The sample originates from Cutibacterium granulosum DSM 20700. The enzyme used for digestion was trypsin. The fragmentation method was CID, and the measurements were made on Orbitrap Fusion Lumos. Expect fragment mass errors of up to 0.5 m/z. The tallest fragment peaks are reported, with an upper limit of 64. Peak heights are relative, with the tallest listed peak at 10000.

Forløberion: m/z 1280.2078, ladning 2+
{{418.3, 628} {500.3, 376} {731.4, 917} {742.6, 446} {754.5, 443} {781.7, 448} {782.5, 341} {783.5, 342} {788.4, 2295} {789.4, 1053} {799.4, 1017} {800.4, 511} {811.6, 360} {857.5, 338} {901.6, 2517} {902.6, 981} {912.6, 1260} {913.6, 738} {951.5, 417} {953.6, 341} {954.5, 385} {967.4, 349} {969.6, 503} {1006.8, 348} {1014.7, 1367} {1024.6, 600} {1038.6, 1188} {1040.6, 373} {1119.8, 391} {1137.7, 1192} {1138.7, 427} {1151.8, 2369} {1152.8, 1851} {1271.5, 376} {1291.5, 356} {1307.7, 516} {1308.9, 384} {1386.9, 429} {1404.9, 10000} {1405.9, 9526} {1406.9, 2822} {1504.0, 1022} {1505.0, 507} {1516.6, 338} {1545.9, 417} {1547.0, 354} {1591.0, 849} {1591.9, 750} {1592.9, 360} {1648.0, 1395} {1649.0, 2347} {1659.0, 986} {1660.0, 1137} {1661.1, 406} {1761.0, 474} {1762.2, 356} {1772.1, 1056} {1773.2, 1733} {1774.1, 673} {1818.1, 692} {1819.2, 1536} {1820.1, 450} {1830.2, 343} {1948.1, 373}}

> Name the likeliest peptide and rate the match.
LAALMLEGLGSVPGVHILGPTDATAR
How sure: 99%

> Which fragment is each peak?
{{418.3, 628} [y4] {500.3, 376} [b5] {731.4, 917} [y7] {742.6, 446} [b7] {754.5, 443} [?] {781.7, 448} [b8-H2O] {782.5, 341} [?] {783.5, 342} [?] {788.4, 2295} [y8] {789.4, 1053} [y8 13C] {799.4, 1017} [b8] {800.4, 511} [b8 13C] {811.6, 360} [?] {857.5, 338} [?] {901.6, 2517} [y9] {902.6, 981} [y9 13C] {912.6, 1260} [b9] {913.6, 738} [b9 13C] {951.5, 417} [b10-H2O] {953.6, 341} [?] {954.5, 385} [?] {967.4, 349} [?] {969.6, 503} [b10] {1006.8, 348} [?] {1014.7, 1367} [y10] {1024.6, 600} [?] {1038.6, 1188} [b11-H2O] {1040.6, 373} [?] {1119.8, 391} [?] {1137.7, 1192} [b12-H2O] {1138.7, 427} [?] {1151.8, 2369} [y11] {1152.8, 1851} [?] {1271.5, 376} [p-H2O++] {1291.5, 356} [?] {1307.7, 516} [y13] {1308.9, 384} [y13 13C] {1386.9, 429} [y14-H2O] {1404.9, 10000} [y14] {1405.9, 9526} [y14 13C] {1406.9, 2822} [?] {1504.0, 1022} [y15] {1505.0, 507} [y15 13C] {1516.6, 338} [?] {1545.9, 417} [b16] {1547.0, 354} [b16 13C] {1591.0, 849} [y16] {1591.9, 750} [y16 13C] {1592.9, 360} [?] {1648.0, 1395} [y17] {1649.0, 2347} [?] {1659.0, 986} [b17] {1660.0, 1137} [b17 13C] {1661.1, 406} [?] {1761.0, 474} [y18] {1762.2, 356} [y18 13C] {1772.1, 1056} [b18] {1773.2, 1733} [?] {1774.1, 673} [?] {1818.1, 692} [y19] {1819.2, 1536} [?] {1820.1, 450} [?] {1830.2, 343} [?] {1948.1, 373} [?]}

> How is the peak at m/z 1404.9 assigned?
Peak at m/z 1404.9, assigned y14: the last 14 residues (PGVHILGPTDATAR), charge 1+.

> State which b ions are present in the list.
b5, b7, b8, b9, b10, b16, b17 and b18.